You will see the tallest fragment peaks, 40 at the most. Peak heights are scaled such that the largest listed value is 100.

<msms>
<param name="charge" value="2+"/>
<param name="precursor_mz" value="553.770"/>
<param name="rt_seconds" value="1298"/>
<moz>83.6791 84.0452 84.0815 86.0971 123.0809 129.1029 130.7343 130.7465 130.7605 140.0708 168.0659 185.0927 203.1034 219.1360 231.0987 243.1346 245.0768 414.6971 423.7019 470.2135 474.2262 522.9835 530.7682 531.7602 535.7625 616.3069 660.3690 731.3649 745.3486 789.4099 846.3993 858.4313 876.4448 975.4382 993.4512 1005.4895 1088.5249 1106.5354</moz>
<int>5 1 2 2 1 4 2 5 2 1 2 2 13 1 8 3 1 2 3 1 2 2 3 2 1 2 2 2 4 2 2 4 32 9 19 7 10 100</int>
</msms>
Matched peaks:
m/z 84.0452: immonium E-H2O
m/z 84.0815: immonium K-NH3
m/z 86.0971: immonium L/I
m/z 203.1034: a(2)
m/z 231.0987: b(2)
m/z 243.1346: y(2)-H2O
m/z 414.6971: b(7)-H2O++
m/z 423.7019: b(7)++
m/z 660.3690: y(5)
m/z 731.3649: b(6)
m/z 789.4099: y(6)
m/z 846.3993: b(7)
m/z 858.4313: y(7)-H2O
m/z 876.4448: y(7)
m/z 975.4382: b(8)
m/z 1005.4895: y(8)
m/z 1106.5354: p
Putative peptide: TESERKDEL
Chance of being right: 99%
Formula: C44H75N13O20
Calculated monoisotopic mass: 1105.5251 Da
Bonds covered: 7 of 8
Protein match: RNA-binding protein FXR1 (FXR1, P51114)
Protein positions: 411-419
Protein's organism: Homo sapiens
Observed mass: 1105.525 Da
Order not shown by the fragments: R5-K6

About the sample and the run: Sample: Homo sapiens. Sample details: material: xenograft tumor from NSG mouse; clinical group: acute myeloid leukemia; extract: MHC class I peptides. Enzyme: none (no digestion step). Instrument for these spectra: Q Exactive HF.